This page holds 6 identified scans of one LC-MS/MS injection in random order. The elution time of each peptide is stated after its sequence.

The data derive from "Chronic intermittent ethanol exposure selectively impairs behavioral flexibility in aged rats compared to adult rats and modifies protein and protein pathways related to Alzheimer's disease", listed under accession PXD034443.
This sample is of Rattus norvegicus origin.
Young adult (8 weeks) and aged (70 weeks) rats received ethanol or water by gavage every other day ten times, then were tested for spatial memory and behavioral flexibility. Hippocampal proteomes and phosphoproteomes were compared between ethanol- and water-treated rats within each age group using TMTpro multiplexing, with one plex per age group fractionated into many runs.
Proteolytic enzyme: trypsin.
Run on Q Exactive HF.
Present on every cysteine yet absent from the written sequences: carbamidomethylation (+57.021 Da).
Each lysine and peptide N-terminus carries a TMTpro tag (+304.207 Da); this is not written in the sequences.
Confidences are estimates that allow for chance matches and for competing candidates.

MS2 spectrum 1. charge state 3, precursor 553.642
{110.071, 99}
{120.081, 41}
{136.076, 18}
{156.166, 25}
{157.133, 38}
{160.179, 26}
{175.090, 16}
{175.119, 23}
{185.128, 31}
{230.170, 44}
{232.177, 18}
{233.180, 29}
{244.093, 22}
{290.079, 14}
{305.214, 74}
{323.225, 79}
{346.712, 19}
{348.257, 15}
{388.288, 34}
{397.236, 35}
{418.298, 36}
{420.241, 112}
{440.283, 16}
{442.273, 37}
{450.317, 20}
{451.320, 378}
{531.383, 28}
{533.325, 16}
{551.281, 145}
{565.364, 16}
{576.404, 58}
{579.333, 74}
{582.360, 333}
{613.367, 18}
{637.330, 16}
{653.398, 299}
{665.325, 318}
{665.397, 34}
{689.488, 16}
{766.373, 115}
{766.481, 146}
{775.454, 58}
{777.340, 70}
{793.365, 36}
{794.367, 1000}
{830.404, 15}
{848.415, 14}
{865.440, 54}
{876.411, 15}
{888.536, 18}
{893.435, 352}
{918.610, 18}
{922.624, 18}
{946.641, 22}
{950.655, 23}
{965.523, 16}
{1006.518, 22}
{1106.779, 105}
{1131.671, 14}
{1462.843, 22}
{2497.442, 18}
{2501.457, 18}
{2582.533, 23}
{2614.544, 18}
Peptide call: DMNEVLAMK (99%)
Interpreted peaks: 794.37 [b4], 451.32 [y1], 893.44 [b5], 582.36 [y2], 665.33 [b3], 653.40 [y3], 766.48 [y4], 551.28 [b2], 766.37 [a4], 420.24 [b1], 305.21 [whole tag], 777.34 [b4-NH3], 865.44 [a5], 157.13 [internal LA-CO], 185.13 [internal LA], 1006.52 [b6], 244.09 [internal NE], 637.33 [a3], 876.41 [b5-NH3]
Recorded at 72.8 min

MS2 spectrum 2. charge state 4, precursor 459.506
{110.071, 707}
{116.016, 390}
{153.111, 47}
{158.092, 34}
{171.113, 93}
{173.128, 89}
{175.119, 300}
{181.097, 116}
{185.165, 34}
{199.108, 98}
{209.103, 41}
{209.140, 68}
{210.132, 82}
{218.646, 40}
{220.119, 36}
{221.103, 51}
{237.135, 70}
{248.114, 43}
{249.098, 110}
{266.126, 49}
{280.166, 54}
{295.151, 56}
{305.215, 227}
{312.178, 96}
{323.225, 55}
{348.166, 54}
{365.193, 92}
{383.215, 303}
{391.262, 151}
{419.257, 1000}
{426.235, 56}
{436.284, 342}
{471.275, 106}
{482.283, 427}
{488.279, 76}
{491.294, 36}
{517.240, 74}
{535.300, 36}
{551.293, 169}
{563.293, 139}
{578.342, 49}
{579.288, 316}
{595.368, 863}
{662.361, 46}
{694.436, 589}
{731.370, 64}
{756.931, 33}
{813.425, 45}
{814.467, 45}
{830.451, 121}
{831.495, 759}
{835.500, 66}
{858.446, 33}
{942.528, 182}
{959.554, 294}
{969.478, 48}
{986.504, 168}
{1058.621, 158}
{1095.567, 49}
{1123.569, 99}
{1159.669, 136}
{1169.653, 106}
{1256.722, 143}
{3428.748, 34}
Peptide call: NCPTVQHVLVAHR (99%)
Interpreted peaks: 419.26 [b1], 595.37 [y5], 831.50 [y7], 110.07 [H immonium], 694.44 [y6], 482.28 [y4], 579.29 [b2], 383.22 [y3], 175.12 [y1], 959.55 [y8], 305.22 [whole tag], 942.53 [y8-NH3], 551.29 [a2], 986.50 [b6-H2O], 1058.62 [y9], 391.26 [a1], 1256.72 [y11], 563.29 [internal PTVQH], 1159.67 [y10], 181.10 [internal PT-H2O], 1123.57 [b7-H2O], 199.11 [internal PT], 312.18 [y2], 171.11 [internal VA], 365.19 [internal VQH], 237.14 [internal HV], 209.14 [internal HV-CO], 426.24 [internal PTVQ], 295.15 [y2-NH3], 266.13 [internal QH], 578.34 [y5-NH3], 662.36 [internal PTVQHV], 814.47 [y7-NH3], 209.10 [internal AH], 158.09 [y1-NH3], 858.45 [b5-H2O]
Recorded at 31.9 min

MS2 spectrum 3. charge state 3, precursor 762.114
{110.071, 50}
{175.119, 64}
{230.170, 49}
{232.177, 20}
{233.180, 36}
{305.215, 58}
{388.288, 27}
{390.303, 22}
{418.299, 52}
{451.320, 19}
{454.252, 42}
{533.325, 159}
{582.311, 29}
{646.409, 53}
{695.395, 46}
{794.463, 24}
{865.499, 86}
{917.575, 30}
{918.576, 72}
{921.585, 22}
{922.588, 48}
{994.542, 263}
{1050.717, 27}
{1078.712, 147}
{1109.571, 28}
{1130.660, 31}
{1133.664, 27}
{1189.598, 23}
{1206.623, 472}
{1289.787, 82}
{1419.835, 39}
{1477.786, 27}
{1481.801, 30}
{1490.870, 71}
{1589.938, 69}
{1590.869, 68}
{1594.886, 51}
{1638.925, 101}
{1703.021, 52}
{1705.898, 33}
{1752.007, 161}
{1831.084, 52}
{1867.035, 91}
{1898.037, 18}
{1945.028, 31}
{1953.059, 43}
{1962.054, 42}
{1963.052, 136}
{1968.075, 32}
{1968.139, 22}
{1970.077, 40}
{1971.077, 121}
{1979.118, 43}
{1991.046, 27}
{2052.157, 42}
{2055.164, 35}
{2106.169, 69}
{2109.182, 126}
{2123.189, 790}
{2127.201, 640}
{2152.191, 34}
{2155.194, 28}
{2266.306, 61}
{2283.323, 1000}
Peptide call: LDIKPDEAVLQHAAR (99%)
Interpreted peaks: 1206.62 [y11], 994.54 [y9], 1752.01 [y13], 533.33 [b2], 1078.71 [b4], 1638.93 [y12], 1867.04 [y14], 865.50 [y8], 1490.87 [b8], 1589.94 [b9], 175.12 [y1], 305.22 [whole tag], 646.41 [b3], 1703.02 [b10], 1831.08 [b11], 418.30 [b1], 110.07 [H immonium], 695.40 [y6], 454.25 [y4], 1419.84 [b7], 582.31 [y5], 1109.57 [y10], 1050.72 [a4], 794.46 [y7], 1189.60 [y11-NH3], 1968.14 [b12], 390.30 [a1]
Recorded at 57.2 min

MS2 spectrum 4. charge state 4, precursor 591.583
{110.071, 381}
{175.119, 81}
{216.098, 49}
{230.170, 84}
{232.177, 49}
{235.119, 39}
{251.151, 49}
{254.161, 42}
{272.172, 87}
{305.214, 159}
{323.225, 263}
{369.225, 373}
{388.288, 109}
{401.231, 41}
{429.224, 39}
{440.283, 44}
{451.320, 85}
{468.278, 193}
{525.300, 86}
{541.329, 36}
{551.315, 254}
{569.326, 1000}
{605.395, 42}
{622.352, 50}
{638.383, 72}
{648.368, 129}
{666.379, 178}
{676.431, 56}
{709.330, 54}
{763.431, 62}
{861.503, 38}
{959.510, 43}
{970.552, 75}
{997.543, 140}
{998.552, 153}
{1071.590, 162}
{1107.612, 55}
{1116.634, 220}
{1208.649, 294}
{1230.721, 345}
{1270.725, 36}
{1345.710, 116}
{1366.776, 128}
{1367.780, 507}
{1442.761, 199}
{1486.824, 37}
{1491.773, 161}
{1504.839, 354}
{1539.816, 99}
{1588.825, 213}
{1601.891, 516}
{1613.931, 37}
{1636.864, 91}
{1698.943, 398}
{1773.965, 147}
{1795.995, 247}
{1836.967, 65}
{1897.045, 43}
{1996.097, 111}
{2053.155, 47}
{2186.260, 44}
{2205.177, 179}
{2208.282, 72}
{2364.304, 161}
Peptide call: YTPPPHHLGKEEPRP (99%)
Interpreted peaks: 569.33 [b2], 110.07 [H immonium], 369.23 [y3], 551.32 [b2-H2O], 1116.63 [y7], 468.28 [b1], 666.38 [b3], 305.21 [whole tag], 998.55 [b6 M+1], 997.54 [b6], 648.37 [b3-H2O], 1366.78 [y9], 272.17 [y2], 638.38 [a3], 763.43 [b4], 440.28 [a1], 254.16 [y2-H2O], 429.22 [internal PPPH], 541.33 [a2]
Recorded at 31.3 min

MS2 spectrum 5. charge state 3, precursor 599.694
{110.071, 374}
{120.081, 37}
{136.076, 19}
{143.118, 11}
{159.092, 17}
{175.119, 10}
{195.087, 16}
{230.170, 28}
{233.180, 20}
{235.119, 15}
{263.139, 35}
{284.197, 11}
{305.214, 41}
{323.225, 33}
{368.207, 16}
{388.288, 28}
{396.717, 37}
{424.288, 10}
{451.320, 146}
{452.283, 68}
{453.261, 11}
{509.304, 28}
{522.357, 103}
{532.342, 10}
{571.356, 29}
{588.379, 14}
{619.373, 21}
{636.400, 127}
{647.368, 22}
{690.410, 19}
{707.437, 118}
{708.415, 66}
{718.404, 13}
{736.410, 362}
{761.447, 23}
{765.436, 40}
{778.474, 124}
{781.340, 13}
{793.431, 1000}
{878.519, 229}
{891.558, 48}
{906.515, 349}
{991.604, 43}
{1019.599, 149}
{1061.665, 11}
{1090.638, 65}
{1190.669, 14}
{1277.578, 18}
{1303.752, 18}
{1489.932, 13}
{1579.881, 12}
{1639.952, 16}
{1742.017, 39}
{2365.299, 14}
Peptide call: FFHGLLAANAK (99%)
Interpreted peaks: 793.43 [b4], 110.07 [H immonium], 736.41 [b3], 906.52 [b5], 878.52 [a5], 1019.60 [b6], 451.32 [y1], 636.40 [y3], 778.47 [y5], 707.44 [y4], 522.36 [y2], 452.28 [b1], 708.42 [a3], 1090.64 [b7], 891.56 [y6], 991.60 [a6], 305.21 [whole tag], 765.44 [a4], 120.08 [F immonium], 571.36 [a2], 761.45 [y5-NH3], 619.37 [y3-NH3], 690.41 [y4-NH3], 195.09 [internal HG], 718.40 [b3-H2O], 1061.67 [y8], 284.20 [internal GLL], 424.29 [a1]
Recorded at 68.7 min

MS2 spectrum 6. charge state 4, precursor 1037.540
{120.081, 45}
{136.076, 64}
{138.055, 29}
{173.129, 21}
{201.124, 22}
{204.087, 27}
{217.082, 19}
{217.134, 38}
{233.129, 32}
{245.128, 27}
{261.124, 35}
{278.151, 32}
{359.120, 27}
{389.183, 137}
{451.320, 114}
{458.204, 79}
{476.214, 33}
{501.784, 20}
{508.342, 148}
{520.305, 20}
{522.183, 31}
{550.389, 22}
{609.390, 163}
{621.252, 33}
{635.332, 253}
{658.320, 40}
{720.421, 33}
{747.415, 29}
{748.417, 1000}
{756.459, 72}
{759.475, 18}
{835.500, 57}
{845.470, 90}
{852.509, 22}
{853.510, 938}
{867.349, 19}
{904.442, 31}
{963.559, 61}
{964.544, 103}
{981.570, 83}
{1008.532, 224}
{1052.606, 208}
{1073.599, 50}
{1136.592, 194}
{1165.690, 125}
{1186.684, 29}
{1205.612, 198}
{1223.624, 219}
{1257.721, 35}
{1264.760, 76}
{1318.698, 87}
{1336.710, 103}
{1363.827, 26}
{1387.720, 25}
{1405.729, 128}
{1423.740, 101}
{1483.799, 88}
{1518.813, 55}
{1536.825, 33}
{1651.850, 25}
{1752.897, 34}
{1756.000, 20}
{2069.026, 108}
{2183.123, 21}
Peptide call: SQDLPYQSLSIDTFSYLNDEYVVIAQPFTGK (99%)
Interpreted peaks: 748.42 [b4], 853.51 [y5], 635.33 [b3], 1008.53 [b6], 1223.62 [b8], 1052.61 [y7], 1205.61 [b8-H2O], 1136.59 [b7], 609.39 [y3], 508.34 [y2], 389.18 [internal PYQ], 1405.73 [b10-H2O], 1165.69 [y8], 451.32 [y1], 1336.71 [b9], 964.54 [y6-NH3], 1423.74 [b10], 845.47 [b5], 1318.70 [b9-H2O], 981.57 [y6], 1264.76 [y9], 756.46 [y4], 136.08 [Y immonium], 963.56 [y6-H2O], 835.50 [y5-H2O], 1518.81 [b11-H2O], 120.08 [F immonium], 217.13 [internal PF-CO], 261.12 [internal PY], 1752.90 [b13], 720.42 [a4], 1536.83 [b11], 476.21 [internal PYQS], 233.13 [internal PY-CO], 522.18 [internal NDEY], 359.12 [internal NDE], 245.13 [internal PF], 1363.83 [y10], 1651.85 [b12], 201.12 [internal SL], 173.13 [internal SL-CO], 520.31 [b2], 217.08 [internal DT]
Recorded at 105.7 min